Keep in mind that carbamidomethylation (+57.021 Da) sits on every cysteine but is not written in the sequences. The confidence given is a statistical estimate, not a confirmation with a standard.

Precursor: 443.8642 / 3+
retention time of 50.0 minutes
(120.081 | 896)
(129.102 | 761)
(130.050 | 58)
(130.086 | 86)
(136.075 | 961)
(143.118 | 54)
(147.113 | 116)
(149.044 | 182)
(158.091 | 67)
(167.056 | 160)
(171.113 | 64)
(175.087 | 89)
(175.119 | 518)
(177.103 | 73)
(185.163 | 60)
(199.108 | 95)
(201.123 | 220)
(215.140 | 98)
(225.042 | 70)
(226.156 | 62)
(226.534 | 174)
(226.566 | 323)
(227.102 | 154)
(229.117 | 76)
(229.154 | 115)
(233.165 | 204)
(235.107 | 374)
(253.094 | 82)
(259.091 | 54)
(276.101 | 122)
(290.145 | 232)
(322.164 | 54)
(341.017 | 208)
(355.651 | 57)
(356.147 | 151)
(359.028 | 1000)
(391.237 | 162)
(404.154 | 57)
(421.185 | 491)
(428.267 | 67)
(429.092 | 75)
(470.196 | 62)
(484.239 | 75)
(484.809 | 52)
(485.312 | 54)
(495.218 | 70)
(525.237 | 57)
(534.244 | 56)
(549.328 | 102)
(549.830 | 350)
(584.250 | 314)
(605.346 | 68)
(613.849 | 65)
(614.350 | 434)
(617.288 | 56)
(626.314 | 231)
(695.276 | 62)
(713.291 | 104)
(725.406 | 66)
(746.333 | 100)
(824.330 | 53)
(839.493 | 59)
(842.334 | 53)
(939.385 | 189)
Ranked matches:
1. DFKPEEYMDR (firm)
Mods: none | Molecular formula: C58H84N14O20S | Calculated mass: 1328.5707 Da | Precursor mass error: +0.1 ppm | Intensity explained: 45% | Bond coverage: 8 of 9 | From protein: 3-oxoacyl-[acyl-carrier-protein] synthase 2 (fabF, A0ABX5QQF9) | Taxon: Fervidobacterium changbaicum | Stretches of unproven order: D1-F2
Peak assignments: 175.119: y1+, 290.145: y2+, 421.185: y3+, 584.250: y4+, 713.291: y5+, 842.334: y6+, 939.385: y7+, 470.196: y7++, 534.244: y8++, 617.288: b5+, 746.333: b6+, 158.091: y1-NH3+, 695.276: y5-H2O+, 824.330: y6-H2O+, 525.237: y8-H2O++, 235.107: a2+, 199.108: PE-CO internal, 226.156: KP internal, 227.102: PE internal, 259.091: EE internal, 356.147: PEE internal, 484.239: KPEE internal, 120.081: imm(F), 136.075: imm(Y)

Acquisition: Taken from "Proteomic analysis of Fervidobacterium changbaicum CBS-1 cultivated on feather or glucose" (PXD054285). The sample material stems from Fervidobacterium changbaicum. Sample conditions: strain: CBS-1; genome: CP026721. The proteins underwent trypsin digestion. MS/MS acquired on Orbitrap Exploris 480.